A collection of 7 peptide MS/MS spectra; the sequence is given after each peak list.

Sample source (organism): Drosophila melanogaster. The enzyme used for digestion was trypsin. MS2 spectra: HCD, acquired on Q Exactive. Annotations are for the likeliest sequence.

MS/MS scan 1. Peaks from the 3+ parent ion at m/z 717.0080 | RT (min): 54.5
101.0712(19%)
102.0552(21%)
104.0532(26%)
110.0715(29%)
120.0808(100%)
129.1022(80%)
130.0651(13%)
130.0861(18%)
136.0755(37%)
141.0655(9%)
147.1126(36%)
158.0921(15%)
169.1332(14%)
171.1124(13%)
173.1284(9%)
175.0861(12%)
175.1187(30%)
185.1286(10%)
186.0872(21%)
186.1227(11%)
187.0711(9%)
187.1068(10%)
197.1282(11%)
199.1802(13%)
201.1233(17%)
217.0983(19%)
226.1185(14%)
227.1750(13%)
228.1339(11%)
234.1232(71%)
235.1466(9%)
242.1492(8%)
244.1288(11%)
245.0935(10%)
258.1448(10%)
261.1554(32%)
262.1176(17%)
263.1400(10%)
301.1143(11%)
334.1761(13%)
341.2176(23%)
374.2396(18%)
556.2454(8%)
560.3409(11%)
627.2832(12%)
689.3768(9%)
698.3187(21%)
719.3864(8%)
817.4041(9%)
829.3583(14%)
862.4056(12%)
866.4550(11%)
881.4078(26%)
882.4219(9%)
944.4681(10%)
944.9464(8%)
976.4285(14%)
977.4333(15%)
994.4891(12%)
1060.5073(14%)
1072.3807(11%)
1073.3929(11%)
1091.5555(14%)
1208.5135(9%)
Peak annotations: 110.0715 (H immonium), 120.0808 (F immonium), 129.1022 (y1-H2O), 130.0861 (y1-NH3), 147.1126 (y1), 234.1232 (a2), 244.1288 (y2-NH3), 245.0935 (b2-NH3), 261.1554 (y2), 262.1176 (b2), 374.2396 (y3), 560.3409 (y5)
Rank 1: NFDTTNTDHDLTDVSVLNK (0.90)

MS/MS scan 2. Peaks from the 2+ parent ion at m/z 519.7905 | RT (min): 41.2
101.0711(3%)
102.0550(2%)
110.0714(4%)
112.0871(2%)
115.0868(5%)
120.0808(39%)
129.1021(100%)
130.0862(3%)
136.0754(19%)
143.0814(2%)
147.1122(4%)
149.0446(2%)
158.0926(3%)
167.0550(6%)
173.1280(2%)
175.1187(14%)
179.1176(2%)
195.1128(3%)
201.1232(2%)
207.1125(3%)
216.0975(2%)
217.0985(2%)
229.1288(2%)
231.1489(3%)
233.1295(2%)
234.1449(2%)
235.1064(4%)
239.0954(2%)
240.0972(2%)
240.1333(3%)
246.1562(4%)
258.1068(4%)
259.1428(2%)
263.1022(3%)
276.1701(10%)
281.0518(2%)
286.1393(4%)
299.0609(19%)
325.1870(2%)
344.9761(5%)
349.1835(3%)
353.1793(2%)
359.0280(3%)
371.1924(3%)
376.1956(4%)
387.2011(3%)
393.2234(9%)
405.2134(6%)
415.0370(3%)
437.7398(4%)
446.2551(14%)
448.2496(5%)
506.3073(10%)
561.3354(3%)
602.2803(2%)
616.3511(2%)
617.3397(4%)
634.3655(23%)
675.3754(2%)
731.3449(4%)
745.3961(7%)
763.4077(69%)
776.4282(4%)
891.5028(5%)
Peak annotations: 101.0711 (Q immonium), 102.0550 (E immonium), 112.0871 (R-NH3 immonium), 120.0808 (F immonium), 158.0926 (y1-NH3), 175.1187 (y1), 229.1288 (y2-NH3), 240.0972 (int. EQ-H2O), 246.1562 (y2), 258.1068 (int. EQ), 259.1428 (b2-NH3), 276.1701 (b2), 353.1793 (int. EQI-H2O), 371.1924 (int. EQI), 376.1956 (y3-NH3), 387.2011 (b3-H2O), 393.2234 (y3), 405.2134 (b3), 437.7398 (y7-NH3^2), 446.2551 (y7^2), 506.3073 (y4), 617.3397 (y5-NH3), 634.3655 (y5), 745.3961 (y6-H2O), 763.4077 (y6), 891.5028 (y7)
Rank 1: FKEQIFAR (0.99)

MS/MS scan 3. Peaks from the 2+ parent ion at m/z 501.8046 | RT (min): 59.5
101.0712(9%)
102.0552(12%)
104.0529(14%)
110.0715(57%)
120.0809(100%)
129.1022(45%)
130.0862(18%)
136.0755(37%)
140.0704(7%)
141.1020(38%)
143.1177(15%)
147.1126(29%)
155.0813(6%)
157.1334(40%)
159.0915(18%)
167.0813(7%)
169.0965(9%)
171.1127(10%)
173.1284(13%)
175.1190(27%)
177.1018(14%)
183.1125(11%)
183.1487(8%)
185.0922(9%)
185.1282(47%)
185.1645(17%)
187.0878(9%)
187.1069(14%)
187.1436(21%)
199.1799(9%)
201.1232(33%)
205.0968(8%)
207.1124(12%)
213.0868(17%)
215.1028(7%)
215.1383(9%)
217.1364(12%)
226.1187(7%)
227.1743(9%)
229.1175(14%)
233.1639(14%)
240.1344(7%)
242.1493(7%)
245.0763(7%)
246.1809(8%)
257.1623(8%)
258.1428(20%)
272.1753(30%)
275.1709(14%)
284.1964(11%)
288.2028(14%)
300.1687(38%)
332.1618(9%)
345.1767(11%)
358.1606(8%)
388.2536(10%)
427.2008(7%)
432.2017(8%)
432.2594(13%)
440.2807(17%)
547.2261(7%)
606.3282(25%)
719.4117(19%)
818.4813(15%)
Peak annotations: 101.0712 (Q immonium), 104.0529 (M immonium), 129.1022 (y1-H2O), 130.0862 (y1-NH3), 147.1126 (y1), 157.1334 (a2), 185.1282 (b2), 257.1623 (y2-H2O), 258.1428 (y2-NH3), 275.1709 (y2), 284.1964 (b3), 332.1618 (int. LSM), 388.2536 (y3), 606.3282 (y5), 719.4117 (y6), 818.4813 (y7)
Rank 1: LAVLSMIQK (0.99)

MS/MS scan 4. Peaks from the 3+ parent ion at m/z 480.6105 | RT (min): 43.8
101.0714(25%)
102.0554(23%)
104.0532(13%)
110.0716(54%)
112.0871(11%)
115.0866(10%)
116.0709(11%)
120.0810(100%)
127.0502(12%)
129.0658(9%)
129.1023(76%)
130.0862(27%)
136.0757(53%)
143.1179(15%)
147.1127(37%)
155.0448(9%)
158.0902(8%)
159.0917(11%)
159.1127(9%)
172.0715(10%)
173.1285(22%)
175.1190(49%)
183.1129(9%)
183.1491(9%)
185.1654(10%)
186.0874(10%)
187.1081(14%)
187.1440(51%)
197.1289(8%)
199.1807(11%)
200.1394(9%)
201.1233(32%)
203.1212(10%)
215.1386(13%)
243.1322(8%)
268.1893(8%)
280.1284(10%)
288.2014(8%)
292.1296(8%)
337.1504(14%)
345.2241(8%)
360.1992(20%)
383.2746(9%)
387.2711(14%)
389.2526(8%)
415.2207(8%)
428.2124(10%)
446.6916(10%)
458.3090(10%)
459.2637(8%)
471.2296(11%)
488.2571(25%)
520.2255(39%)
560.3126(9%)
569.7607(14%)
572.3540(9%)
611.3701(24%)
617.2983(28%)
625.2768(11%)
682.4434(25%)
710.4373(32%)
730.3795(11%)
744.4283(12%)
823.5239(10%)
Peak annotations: 101.0714 (Q immonium), 102.0554 (E immonium), 104.0532 (M immonium), 112.0871 (R-NH3 immonium), 158.0902 (y1-NH3), 175.1190 (y1), 199.1807 (a2), 360.1992 (y3), 383.2746 (b3), 428.2124 (int. LEQG), 471.2296 (y4-NH3), 488.2571 (y4), 611.3701 (b5), 617.2983 (y5), 682.4434 (a6), 710.4373 (b6), 730.3795 (y6), 823.5239 (b7)
Rank 1: LIRPMVLEQGQR (0.99)

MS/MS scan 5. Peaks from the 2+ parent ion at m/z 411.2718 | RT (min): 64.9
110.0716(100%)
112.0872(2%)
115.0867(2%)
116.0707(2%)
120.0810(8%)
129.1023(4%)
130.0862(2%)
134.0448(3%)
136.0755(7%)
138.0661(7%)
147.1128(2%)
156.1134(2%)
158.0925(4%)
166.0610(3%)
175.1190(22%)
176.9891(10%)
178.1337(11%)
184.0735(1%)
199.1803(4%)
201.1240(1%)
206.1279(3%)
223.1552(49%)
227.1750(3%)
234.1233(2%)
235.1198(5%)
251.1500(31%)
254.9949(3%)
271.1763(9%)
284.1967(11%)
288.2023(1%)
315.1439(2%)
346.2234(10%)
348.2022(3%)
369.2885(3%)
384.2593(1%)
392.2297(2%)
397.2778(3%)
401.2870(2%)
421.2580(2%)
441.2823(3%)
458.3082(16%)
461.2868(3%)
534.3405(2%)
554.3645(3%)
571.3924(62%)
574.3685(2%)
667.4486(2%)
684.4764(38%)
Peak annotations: 110.0716 (H immonium), 112.0872 (R-NH3 immonium), 158.0925 (y1-NH3), 175.1190 (y1), 199.1803 (int. LL-CO), 223.1552 (a2), 227.1750 (int. LL), 251.1500 (b2), 271.1763 (y2-NH3), 284.1967 (int. LLG), 288.2023 (y2), 346.2234 (b3-H2O), 384.2593 (y3-NH3), 397.2778 (int. LLGL), 401.2870 (y3), 421.2580 (b4), 441.2823 (y4-NH3), 458.3082 (y4), 534.3405 (b5), 554.3645 (y5-NH3), 571.3924 (y5), 667.4486 (y6-NH3), 684.4764 (y6)
Rank 1: HLLGLLR (0.98)

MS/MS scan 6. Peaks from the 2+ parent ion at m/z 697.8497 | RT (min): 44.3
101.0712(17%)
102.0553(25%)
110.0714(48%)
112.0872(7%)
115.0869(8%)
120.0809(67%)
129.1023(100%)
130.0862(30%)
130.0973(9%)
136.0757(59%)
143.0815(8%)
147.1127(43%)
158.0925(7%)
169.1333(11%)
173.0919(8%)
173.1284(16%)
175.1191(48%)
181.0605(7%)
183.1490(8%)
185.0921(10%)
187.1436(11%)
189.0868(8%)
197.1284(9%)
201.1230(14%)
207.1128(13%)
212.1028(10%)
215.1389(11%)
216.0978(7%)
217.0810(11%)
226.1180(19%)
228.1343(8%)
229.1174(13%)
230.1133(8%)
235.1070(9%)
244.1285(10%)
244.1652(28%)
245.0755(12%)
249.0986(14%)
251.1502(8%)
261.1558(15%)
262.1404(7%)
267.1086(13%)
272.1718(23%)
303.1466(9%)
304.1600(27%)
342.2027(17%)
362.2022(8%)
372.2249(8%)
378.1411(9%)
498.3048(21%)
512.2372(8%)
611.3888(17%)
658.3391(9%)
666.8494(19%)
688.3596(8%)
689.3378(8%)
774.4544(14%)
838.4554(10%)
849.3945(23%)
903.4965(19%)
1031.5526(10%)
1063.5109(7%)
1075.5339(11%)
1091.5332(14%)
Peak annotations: 102.0553 (E immonium), 112.0872 (R-NH3 immonium), 136.0757 (Y immonium), 158.0925 (y1-NH3), 175.1191 (y1), 303.1466 (b2-NH3), 304.1600 (y2), 689.3378 (precursor-NH3^2), 849.3945 (b7), 1075.5339 (y9), 1091.5332 (b9)
Rank 1: YRDELTALEER (0.90)

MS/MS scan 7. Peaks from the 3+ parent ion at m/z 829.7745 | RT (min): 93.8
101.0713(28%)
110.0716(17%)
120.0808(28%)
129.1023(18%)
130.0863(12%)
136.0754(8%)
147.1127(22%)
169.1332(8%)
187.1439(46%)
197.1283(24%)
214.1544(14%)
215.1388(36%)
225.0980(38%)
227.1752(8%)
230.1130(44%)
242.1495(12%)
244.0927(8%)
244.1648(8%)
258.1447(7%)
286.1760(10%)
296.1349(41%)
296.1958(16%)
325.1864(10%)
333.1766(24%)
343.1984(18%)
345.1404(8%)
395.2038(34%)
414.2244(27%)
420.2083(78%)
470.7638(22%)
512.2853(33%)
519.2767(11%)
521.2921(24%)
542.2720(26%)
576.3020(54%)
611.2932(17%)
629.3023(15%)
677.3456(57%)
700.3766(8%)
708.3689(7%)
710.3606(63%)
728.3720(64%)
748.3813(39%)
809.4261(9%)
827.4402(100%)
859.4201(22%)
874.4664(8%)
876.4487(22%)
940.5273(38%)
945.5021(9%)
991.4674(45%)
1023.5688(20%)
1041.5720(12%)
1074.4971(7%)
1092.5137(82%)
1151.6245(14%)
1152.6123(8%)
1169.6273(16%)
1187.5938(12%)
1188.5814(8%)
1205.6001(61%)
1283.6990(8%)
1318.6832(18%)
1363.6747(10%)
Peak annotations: 101.0713 (Q immonium), 110.0716 (H immonium), 120.0808 (F immonium), 129.1023 (y1-H2O), 130.0863 (y1-NH3), 147.1127 (y1), 187.1439 (int. LT-CO), 197.1283 (int. LT-H2O), 214.1544 (int. QI-CO), 215.1388 (int. LT), 225.0980 (b2), 227.1752 (int. IL), 230.1130 (int. TQ), 242.1495 (int. QI), 244.0927 (int. DQ), 258.1447 (y2-H2O), 286.1760 (int. SVV), 296.1349 (b3), 325.1864 (int. LTQ-H2O), 333.1766 (y3), 343.1984 (int. LTQ), 345.1404 (int. TDQ), 395.2038 (b4), 414.2244 (b8^2), 420.2083 (y4), 470.7638 (b9^2), 512.2853 (b10-H2O^2), 519.2767 (y5), 521.2921 (b10^2), 542.2720 (b5), 576.3020 (y6), 611.2932 (b6-H2O), 629.3023 (b6), 677.3456 (y7), 700.3766 (a7), 710.3606 (b7-H2O), 728.3720 (b7), 748.3813 (y8), 809.4261 (b8-H2O), 827.4402 (b8), 859.4201 (y9-NH3), 876.4487 (y9), 940.5273 (b9), 991.4674 (y10), 1023.5688 (b10-H2O), 1041.5720 (b10), 1074.4971 (y11-H2O), 1092.5137 (y11), 1151.6245 (b11-H2O), 1152.6123 (b11-NH3), 1169.6273 (b11), 1187.5938 (y12-H2O), 1188.5814 (y12-NH3), 1205.6001 (y12), 1318.6832 (y13)
Rank 1: SHAVFSVVLTQILTDQATGVSGEK (0.99)